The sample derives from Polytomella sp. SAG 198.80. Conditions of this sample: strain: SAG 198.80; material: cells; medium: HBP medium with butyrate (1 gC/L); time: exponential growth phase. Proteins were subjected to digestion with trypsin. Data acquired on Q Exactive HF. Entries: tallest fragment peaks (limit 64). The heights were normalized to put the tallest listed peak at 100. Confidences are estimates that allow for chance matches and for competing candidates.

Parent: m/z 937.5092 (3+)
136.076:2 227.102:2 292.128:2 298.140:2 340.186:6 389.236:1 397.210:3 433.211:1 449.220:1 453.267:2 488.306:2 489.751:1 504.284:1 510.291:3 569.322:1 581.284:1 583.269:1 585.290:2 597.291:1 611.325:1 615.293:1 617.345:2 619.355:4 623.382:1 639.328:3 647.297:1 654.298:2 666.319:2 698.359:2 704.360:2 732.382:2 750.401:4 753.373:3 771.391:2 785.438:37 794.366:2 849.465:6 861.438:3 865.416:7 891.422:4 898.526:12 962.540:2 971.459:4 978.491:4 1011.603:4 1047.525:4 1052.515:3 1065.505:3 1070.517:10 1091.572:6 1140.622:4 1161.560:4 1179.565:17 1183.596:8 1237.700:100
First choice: GIESVEGVEAVIYQVPEILPAEVLEK
How sure: 90%
Close rivals: none close
PTMs: none; Chemical formula: C128H208N28O42; Precursor error: +2.0 ppm; Intensity explained: 67%; Bond coverage: 11 of 25; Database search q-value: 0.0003; Protein: NAD(P)H dehydrogenase (quinone) (PPAR00522_LOCUS15298, A0A7S0V6V8); Position in protein: 26-51; Observed mass: 2809.506 Da; Residues whose order the peaks leave open: G1-E6, G7-V8, E9-A10, I12-V15, P16-E17, P20-A21, L24-K26
Peak assignments:
136.076 2 Y immonium
227.102 2 int. PE
292.128 2 int. YQ
298.140 2 int. PAE
340.186 6 int. PEI
389.236 1 y(3)+
397.210 3 unassigned
433.211 1 unassigned
449.220 1 unassigned
453.267 2 int. PEIL
488.306 2 y(4)+
489.751 1 unassigned
504.284 1 unassigned
510.291 3 int. PAEVL
569.322 1 unassigned
581.284 1 unassigned
583.269 1 unassigned
585.290 2 unassigned
597.291 1 b(6)-H2O+
611.325 1 unassigned
615.293 1 b(6)+
617.345 2 y(5)+
619.355 4 y(11)++
623.382 1 unassigned
639.328 3 int. PAEVLE
647.297 1 unassigned
654.298 2 b(7)-H2O+
666.319 2 unassigned
698.359 2 unassigned
704.360 2 unassigned
732.382 2 unassigned
750.401 4 unassigned
753.373 3 b(8)-H2O+
771.391 2 b(8)+
785.438 37 y(7)+
794.366 2 unassigned
849.465 6 unassigned
861.438 3 unassigned
865.416 7 unassigned
891.422 4 unassigned
898.526 12 y(8)+
962.540 2 unassigned
971.459 4 b(10)+
978.491 4 unassigned
1011.603 4 y(9)+
1047.525 4 unassigned
1052.515 3 b(11)-H2O+
1065.505 3 unassigned
1070.517 10 b(11)+
1091.572 6 unassigned
1140.622 4 unassigned
1161.560 4 unassigned
1179.565 17 unassigned
1183.596 8 unassigned
1237.700 100 y(11)+